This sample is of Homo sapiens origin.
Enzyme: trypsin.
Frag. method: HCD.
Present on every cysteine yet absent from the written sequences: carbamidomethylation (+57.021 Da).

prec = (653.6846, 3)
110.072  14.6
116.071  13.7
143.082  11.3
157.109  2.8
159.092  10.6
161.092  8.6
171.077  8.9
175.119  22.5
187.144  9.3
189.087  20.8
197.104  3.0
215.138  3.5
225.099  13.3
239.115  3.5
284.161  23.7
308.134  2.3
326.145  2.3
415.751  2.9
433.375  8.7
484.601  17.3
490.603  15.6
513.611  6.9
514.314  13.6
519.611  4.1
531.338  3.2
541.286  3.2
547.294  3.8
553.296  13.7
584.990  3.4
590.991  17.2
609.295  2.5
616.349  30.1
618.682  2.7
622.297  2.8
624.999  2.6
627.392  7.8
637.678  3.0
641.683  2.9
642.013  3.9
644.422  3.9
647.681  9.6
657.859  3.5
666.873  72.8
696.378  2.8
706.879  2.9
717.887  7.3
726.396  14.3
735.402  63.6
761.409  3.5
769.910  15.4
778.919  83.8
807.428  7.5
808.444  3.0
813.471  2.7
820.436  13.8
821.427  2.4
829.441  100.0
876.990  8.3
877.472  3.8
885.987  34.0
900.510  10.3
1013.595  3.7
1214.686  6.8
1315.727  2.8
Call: STLTSHTSNLSWISIRR
ID confidence: 99%
Formula: C84H139N27O27
Error: -0.7 ppm
Matched intensity: 81%
Cleavages seen: 10 of 16
Taxon: Homo sapiens
Fragment matches:
- y14++, 829.441
- y13++, 778.919
- y11++, 666.873
- y12++, 735.402
- y15++, 885.987
- y10++, 616.349
- b3-H2O, 284.161
- y1, 175.119
- b2, 189.087
- y15+++, 590.991
- y13-H2O++, 769.910
- Imm-H, 110.072
- y12-H2O++, 726.396
- y14-H2O++, 820.436
- y14+++, 553.296
- y4-NH3, 514.314
- internal SH, 225.099
- Imm-W, 159.092
- y7-NH3, 900.510
- p-H2O+++, 647.681
- internal TL-CO, 187.144
- b2-H2O, 171.077
- a2, 161.092
- y5-NH3, 627.392
- y5, 644.422
- y15-NH3++, 877.472
- y8-NH3, 1013.595
- internal HT, 239.115
- internal TL, 215.138
- y4, 531.338
- internal SH-CO, 197.104
- y6++, 415.751
- y1-H2O, 157.109
- y6-NH3, 813.471
- b6-H2O, 609.295
- internal TSH-H2O, 308.134
- internal TSH, 326.145